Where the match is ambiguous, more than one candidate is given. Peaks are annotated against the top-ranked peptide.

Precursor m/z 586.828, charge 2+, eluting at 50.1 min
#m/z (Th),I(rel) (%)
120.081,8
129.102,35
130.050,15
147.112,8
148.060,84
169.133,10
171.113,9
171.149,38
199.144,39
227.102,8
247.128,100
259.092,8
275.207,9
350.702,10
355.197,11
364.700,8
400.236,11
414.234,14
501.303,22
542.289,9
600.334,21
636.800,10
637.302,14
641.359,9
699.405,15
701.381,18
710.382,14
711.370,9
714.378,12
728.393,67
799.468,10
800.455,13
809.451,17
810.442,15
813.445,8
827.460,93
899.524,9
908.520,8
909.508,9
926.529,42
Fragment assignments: 148.06 [y1], 247.13 [y2], 542.29 [b5], 728.39 [b7], 364.70 [b7 2+], 827.46 [b8], 414.23 [b8 2+], 926.53 [b9], 130.05 [y1-H2O], 710.38 [b7-H2O], 711.37 [b7-NH3], 809.45 [b8-H2O], 908.52 [b9-H2O], 909.51 [b9-NH3], 799.47 [a8], 171.15 [int VV-CO], 199.14 [int VV]
Shortlist:
1. LNKGESVVVVE (prob. 98%)
Modifications: none
Chemical formula: C51H89N13O18
Monoisotopic mass: 1171.6449 Da
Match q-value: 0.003
Measured neutral mass: 1171.641 Da
Specificity: one end was not made by the enzyme
Order taken from the database: L1-E5, S6-V7

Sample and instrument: Taxon: Marchantia polymorpha. Digestion was done with trypsin. Recorded with HCD fragmentation (instrument: Orbitrap Exploris 480).